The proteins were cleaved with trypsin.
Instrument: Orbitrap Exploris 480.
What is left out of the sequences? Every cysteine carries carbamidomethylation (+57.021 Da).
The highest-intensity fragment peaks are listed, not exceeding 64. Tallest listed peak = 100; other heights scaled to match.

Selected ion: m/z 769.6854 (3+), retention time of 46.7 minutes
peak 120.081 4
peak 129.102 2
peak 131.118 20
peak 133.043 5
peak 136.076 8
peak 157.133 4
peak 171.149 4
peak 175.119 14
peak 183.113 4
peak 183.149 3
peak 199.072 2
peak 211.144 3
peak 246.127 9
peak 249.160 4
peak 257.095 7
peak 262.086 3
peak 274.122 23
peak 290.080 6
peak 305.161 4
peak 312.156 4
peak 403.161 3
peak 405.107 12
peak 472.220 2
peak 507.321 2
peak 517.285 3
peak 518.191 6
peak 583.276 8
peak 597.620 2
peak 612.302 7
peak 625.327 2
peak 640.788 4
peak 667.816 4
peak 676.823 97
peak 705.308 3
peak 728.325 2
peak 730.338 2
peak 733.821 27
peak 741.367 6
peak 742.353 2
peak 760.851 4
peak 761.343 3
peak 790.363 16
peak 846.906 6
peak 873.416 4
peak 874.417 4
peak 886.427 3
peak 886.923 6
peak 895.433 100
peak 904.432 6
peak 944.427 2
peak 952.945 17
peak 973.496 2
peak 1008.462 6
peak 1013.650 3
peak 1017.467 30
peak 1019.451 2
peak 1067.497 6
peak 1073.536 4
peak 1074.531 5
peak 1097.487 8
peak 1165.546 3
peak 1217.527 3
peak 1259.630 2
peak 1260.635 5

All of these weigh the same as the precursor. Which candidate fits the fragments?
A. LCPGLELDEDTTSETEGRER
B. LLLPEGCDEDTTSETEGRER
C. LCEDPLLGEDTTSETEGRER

Choose C, LCEDPLLGEDTTSETEGRER.

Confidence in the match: 99%
Annotation: 133.043 -> immonium C(cam); 175.119 -> y1; 183.149 -> int. PL-CO; 211.144 -> int. PL; 246.127 -> a2; 262.086 -> int. CE-CO; 274.122 -> b2; 290.080 -> int. CE; 403.161 -> b3; 405.107 -> int. CED; 517.285 -> y4; 518.191 -> b4; 583.276 -> y10++; 640.788 -> y11++; 705.308 -> y12++; 728.325 -> b6; 733.821 -> y13++; 790.363 -> y14++; 846.906 -> y15++; 886.427 -> y16-H2O++; 886.923 -> y16-NH3++; 895.433 -> y16++; 944.427 -> y17-NH3++; 952.945 -> y17++; 1008.462 -> y18-H2O++; 1017.467 -> y18++; 1097.487 -> y19++; 1165.546 -> y10